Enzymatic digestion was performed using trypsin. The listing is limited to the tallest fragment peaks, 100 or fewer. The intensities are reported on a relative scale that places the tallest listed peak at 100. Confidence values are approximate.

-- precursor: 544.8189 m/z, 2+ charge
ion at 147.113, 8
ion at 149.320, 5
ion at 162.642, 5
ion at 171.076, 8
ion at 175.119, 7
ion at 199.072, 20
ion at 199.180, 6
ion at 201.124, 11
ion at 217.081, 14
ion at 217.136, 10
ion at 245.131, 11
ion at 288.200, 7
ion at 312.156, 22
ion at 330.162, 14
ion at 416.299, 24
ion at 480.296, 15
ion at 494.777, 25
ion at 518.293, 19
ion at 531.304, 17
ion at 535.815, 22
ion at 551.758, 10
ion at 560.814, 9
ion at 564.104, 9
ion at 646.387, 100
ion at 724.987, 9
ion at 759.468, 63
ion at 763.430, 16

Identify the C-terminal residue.
That is lysine (K).

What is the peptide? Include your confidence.
ESLITELRK - firm

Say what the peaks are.
646.387,y5
759.468,y6
416.299,y3
535.815,parent-H2O++
312.156,b3-H2O
199.072,b2-H2O
480.296,y8++
217.081,b2
330.162,b3
201.124,internal SL
147.113,y1

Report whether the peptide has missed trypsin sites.
Yes: after R8 (1 in all).